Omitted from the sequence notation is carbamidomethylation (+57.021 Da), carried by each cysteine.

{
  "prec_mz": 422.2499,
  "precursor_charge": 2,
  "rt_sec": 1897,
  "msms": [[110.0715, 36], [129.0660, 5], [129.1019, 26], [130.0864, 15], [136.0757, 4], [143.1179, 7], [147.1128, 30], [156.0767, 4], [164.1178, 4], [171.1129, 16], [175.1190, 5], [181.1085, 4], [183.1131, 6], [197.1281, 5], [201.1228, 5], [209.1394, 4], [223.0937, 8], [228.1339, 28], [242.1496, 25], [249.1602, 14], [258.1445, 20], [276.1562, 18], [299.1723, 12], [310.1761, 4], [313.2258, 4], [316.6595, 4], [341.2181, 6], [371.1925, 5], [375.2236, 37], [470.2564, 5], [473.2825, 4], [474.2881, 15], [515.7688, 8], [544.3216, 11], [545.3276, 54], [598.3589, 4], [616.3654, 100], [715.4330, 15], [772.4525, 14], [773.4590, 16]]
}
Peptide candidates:
1. AGVAAVVEK 0.99
Modified residues: none | Molecular formula: C37H66N10O12 | Precursor mass error: -1.1 ppm | Intensity explained: 73% | Protein match: Hexokinase-3 (HK3, P52790) | Observed mass: 842.485 Da
Peak assignments: b2 = 129.0660, y1-H2O = 129.1019, y1-NH3 = 130.0864, int VA-CO = 143.1179, y1 = 147.1128, int VA = 171.1129, b3 = 228.1339, int VAA = 242.1496, y2-H2O = 258.1445, y2 = 276.1562, b4 = 299.1723, int VAAV = 341.2181, y3 = 375.2236, y4 = 474.2881, y5 = 545.3276, y6-H2O = 598.3589, y6 = 616.3654, y7 = 715.4330, y8 = 772.4525

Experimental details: The sample was taken from Homo sapiens. How were the ions fragmented? By HCD.